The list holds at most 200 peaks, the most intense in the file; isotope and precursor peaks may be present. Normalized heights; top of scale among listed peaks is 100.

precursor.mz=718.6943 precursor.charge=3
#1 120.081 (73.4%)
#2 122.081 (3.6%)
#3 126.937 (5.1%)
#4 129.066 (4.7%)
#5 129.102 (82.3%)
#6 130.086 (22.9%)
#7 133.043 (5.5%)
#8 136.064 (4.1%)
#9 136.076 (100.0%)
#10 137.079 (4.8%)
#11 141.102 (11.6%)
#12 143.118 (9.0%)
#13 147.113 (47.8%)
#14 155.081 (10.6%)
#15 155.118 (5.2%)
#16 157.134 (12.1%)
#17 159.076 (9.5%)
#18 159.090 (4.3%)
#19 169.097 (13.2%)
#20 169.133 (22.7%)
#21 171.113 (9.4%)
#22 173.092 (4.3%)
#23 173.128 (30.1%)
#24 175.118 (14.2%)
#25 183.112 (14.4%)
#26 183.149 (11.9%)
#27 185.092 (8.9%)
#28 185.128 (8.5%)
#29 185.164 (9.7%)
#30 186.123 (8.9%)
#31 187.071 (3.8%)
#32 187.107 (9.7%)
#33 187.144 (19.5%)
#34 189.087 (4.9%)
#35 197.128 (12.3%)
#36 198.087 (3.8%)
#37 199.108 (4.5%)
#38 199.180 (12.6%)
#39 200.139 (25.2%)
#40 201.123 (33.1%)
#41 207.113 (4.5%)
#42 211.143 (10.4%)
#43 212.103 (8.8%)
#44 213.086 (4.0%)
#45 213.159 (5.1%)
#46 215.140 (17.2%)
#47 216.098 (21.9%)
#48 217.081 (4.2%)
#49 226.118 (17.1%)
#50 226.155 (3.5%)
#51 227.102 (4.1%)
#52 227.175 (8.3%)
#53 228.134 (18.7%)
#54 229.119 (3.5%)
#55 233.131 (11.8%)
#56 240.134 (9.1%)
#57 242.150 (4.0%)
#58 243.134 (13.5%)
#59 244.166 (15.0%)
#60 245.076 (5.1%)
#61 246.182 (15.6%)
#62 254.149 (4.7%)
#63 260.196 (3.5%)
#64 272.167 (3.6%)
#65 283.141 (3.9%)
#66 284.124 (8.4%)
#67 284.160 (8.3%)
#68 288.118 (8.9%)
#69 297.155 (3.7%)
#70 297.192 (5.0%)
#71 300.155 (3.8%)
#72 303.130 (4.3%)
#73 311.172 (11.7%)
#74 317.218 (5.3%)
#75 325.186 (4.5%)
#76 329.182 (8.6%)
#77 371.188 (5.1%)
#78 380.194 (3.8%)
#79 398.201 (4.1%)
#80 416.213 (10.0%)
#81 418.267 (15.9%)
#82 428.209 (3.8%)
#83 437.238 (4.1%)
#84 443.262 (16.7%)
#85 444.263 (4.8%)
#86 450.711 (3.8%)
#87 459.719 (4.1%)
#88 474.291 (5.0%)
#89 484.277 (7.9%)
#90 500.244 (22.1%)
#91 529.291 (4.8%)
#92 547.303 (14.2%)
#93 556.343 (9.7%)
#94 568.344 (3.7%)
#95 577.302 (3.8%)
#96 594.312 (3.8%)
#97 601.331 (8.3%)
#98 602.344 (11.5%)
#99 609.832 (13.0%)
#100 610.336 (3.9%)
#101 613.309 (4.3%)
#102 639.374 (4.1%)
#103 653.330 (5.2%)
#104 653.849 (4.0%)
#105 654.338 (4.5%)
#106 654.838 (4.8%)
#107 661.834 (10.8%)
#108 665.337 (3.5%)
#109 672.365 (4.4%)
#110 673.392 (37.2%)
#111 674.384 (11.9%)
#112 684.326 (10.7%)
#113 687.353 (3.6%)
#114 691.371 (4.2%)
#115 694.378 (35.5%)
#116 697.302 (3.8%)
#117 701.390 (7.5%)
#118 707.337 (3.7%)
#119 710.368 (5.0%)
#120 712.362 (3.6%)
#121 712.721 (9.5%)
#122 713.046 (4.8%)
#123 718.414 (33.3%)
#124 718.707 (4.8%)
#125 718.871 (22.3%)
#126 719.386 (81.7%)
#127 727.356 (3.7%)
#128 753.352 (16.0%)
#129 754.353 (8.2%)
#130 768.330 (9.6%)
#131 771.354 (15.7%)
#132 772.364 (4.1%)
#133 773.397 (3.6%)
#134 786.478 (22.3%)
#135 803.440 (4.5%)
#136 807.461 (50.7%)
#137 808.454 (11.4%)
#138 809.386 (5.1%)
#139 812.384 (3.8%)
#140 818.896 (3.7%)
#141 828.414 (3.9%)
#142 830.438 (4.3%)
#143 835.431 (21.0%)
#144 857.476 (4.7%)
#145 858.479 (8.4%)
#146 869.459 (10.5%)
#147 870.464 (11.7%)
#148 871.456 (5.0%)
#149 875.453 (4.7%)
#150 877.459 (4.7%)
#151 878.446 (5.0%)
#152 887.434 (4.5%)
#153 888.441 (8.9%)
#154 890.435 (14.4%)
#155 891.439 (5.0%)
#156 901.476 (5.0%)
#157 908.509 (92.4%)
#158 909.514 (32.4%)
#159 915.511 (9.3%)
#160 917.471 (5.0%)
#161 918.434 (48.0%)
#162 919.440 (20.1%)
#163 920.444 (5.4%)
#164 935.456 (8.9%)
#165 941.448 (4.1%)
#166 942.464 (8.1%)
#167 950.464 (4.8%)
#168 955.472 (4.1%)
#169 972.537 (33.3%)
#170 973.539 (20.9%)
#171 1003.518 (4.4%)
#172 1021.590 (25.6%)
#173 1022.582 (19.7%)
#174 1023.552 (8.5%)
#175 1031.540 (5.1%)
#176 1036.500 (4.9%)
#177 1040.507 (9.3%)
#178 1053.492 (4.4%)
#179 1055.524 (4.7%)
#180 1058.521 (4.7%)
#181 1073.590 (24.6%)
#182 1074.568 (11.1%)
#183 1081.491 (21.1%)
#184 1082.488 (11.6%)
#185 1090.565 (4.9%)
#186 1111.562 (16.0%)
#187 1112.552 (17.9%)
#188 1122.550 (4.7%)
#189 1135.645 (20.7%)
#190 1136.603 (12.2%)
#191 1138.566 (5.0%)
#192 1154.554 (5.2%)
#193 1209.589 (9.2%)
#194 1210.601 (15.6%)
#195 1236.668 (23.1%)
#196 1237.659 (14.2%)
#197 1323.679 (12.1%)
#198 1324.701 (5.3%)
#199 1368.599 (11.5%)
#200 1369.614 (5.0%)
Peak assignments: 120.08 -> imm. F; 129.10 -> y1-H2O+; 130.09 -> y1-NH3+; 136.08 -> imm. Y; 137.08 -> imm. Y M+1; 147.11 -> y1+; 246.18 -> y2+; 288.12 -> int(TGE); 300.16 -> int(GEL); 450.71 -> b8-H2O++; 459.72 -> b8++; 474.29 -> y4+; 500.24 -> b4+; 602.34 -> y5+; 609.83 -> y11-H2O++; 610.34 -> y11-H2O++ M+1; 673.39 -> y6+; 684.33 -> b6+; 727.36 -> y13-NH3++; 753.35 -> b7-H2O+; 754.35 -> b7-H2O+ M+1; 771.35 -> b7+; 786.48 -> y7+; 890.44 -> a8+; 891.44 -> a8+ M+1; 915.51 -> y8+; 918.43 -> b8+; 919.44 -> b8+ M+1; 920.44 -> b8+ M+2; 972.54 -> y9+; 973.54 -> y9+ M+1; 1073.59 -> y10+; 1081.49 -> b9+; 1082.49 -> b9+ M+1; 1236.67 -> y11+; 1368.60 -> b12+
Likeliest peptide: IRDDPSSFYTGELAQDIVK (firm)
Formula: C95H148N24O33
Precursor mass error: -1.4 ppm

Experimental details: Digestion protease: trypsin. Fragmented by HCD.